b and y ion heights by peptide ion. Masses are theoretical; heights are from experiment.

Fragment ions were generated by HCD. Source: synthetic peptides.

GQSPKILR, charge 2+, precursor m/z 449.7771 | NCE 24
175.12 / 130 y(1)
186.09 / 480 b(2)
265.19 / 20 y(4)^2+
273.12 / 240 b(3)
288.20 / 80 y(2)
313.72 / 330 y(5)^2+
357.24 / 720 y(6)^2+
401.29 / 100 y(3)
421.27 / 30 y(7)^2+
529.38 / 50 y(4)
611.35 / 50 b(6)
626.43 / 1000 y(5)
713.47 / 730 y(6)

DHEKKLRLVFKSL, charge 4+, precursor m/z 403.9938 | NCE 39
110.07 / 490 immonium H
132.10 / 370 y(1)
219.13 / 200 y(2)
253.09 / 1000 b(2)
347.23 / 40 y(3)
373.89 / 20 b(9)^3+
382.14 / 240 b(3)
431.78 / 20 y(7)^2+
454.26 / 60 b(7)^2+
488.32 / 40 y(8)^2+
494.30 / 40 y(4)
510.23 / 10 b(4)
510.80 / 50 b(8)^2+
560.34 / 60 b(9)^2+
633.87 / 20 b(10)^2+
862.55 / 10 y(7)

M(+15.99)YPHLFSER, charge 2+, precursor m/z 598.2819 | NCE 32
175.12 / 180 y(1)
304.16 / 20 y(2)
311.11 / 90 b(2)
391.19 / 80 y(3)
394.71 / 340 y(6)^2+
408.16 / 40 b(3)
443.23 / 970 y(7)^2+
524.76 / 40 y(8)^2+
538.26 / 280 y(4)
545.22 / 50 b(4)
651.35 / 440 y(5)
658.30 / 40 b(5)
788.40 / 230 y(6)
805.37 / 10 b(6)
885.46 / 1000 y(7)
1048.52 / 40 y(8)

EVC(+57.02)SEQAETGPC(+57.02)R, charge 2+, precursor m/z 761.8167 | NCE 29
175.12 / 100 y(1)
229.12 / 180 b(2)
335.15 / 30 y(2)
389.15 / 180 b(3)
432.20 / 300 y(3)
476.18 / 50 b(4)
489.22 / 700 y(4)
590.27 / 800 y(5)
605.22 / 60 b(5)
647.76 / 390 y(11)^2+
697.30 / 40 y(12)^2+
719.31 / 740 y(6)
733.28 / 50 b(6)
790.35 / 1000 y(7)
804.32 / 60 b(7)
918.41 / 780 y(8)
933.36 / 30 b(8)
1034.41 / 30 b(9)
1047.45 / 410 y(9)
1134.48 / 700 y(10)
1294.52 / 440 y(11)

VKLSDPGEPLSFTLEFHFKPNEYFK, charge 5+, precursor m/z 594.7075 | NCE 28
147.11 / 100 y(1)
228.17 / 100 b(2)
272.16 / 50 b(5)^2+
294.18 / 125 y(2)
320.69 / 100 b(6)^2+
341.25 / 75 b(3)
349.20 / 100 b(7)^2+
413.72 / 175 b(8)^2+
428.29 / 50 b(4)
452.90 / 75 y(10)^3+
462.25 / 75 b(9)^2+
536.78 / 1000 y(8)^2+
543.31 / 450 b(5)
567.29 / 125 y(13)^3+
605.31 / 100 y(9)^2+
616.31 / 75 y(14)^3+
645.32 / 250 y(15)^3+
678.84 / 250 y(10)^2+
697.39 / 475 b(7)
715.37 / 825 y(17)^3+
743.36 / 200 y(11)^2+
797.38 / 150 y(6)
799.90 / 225 y(12)^2+
807.42 / 75 b(15)^2+
826.43 / 725 b(8)
850.43 / 800 y(13)^2+
923.96 / 300 y(14)^2+
925.48 / 125 y(7)
967.48 / 900 y(15)^2+
1024.02 / 125 y(16)^2+
1072.55 / 125 y(8)

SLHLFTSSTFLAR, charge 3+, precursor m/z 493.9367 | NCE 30
175.12 / 210 y(1)
201.12 / 40 b(2)
246.16 / 320 y(2)
253.66 / 80 y(4)^2+
304.18 / 40 y(5)^2+
338.18 / 340 b(3)
350.19 / 40 b(6)^2+
359.24 / 790 y(3)
451.27 / 300 b(4)
506.31 / 1000 y(4)
561.28 / 30 b(10)^2+
598.33 / 240 b(5)
607.36 / 450 y(5)
640.34 / 30 y(11)^2+
694.39 / 290 y(6)
699.38 / 140 b(6)
781.42 / 120 y(7)
786.41 / 60 b(7)
873.45 / 30 b(8)

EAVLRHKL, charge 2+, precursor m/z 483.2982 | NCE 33
132.10 / 41 y(1)
201.09 / 527 b(2)
260.20 / 338 y(2)
277.18 / 14 y(4)^2+
300.16 / 149 b(3)
333.72 / 81 y(5)^2+
383.26 / 230 y(6)^2+
397.26 / 122 y(3)
417.75 / 1000 b(7)^2+
418.78 / 270 y(7)^2+
553.36 / 378 y(4)
569.34 / 284 b(5)
666.44 / 757 y(5)
706.40 / 324 b(6)
765.51 / 676 y(6)
834.49 / 122 b(7)
836.55 / 189 y(7)

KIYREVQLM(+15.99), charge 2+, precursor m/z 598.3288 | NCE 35
166.05 / 1000 y(1)
242.19 / 60 b(2)
279.14 / 490 y(2)
345.70 / 20 b(5)^2+
395.23 / 110 b(6)^2+
407.20 / 20 y(3)
459.26 / 260 b(7)^2+
515.81 / 110 b(8)^2+
561.35 / 70 b(4)
690.39 / 150 b(5)
789.46 / 320 b(6)
791.41 / 50 y(6)
917.52 / 740 b(7)
954.47 / 380 y(7)
1030.60 / 200 b(8)
1067.56 / 170 y(8)

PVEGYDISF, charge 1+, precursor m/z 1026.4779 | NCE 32
197.13 / 330 b(2)
253.12 / 60 y(2)
326.17 / 420 b(3)
383.19 / 300 b(4)
546.26 / 140 b(5)
661.28 / 1000 b(6)
774.37 / 90 b(7)
861.40 / 40 b(8)

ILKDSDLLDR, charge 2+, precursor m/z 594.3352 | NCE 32
175.12 / 240 y(1)
227.18 / 130 b(2)
290.15 / 30 y(2)
355.27 / 10 b(3)
403.23 / 50 y(3)
470.30 / 60 b(4)
481.25 / 1000 y(8)^2+
516.31 / 200 y(4)
537.79 / 380 y(9)^2+
631.34 / 70 y(5)
672.36 / 40 b(6)
718.37 / 340 y(6)
785.44 / 10 b(7)
833.40 / 860 y(7)
961.49 / 630 y(8)
1074.58 / 80 y(9)

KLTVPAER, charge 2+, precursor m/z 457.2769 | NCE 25
175.12 / 86 y(1)
242.19 / 161 b(2)
286.16 / 11 y(5)^2+
343.23 / 32 b(3)
370.22 / 54 b(7)^2+
442.30 / 118 b(4)
472.25 / 559 y(4)
571.32 / 387 y(5)
672.37 / 1000 y(6)
739.43 / 21 b(7)
785.45 / 548 y(7)

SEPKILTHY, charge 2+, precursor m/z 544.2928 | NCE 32
182.08 / 40 y(1)
217.08 / 200 b(2)
319.14 / 190 y(2)
387.73 / 70 y(6)^2+
420.19 / 130 y(3)
436.26 / 1000 y(7)^2+
453.76 / 40 b(8)^2+
533.27 / 130 y(4)
555.31 / 30 b(5)
646.36 / 290 y(5)
668.40 / 10 b(6)
769.45 / 40 b(7)
774.45 / 120 y(6)
871.50 / 270 y(7)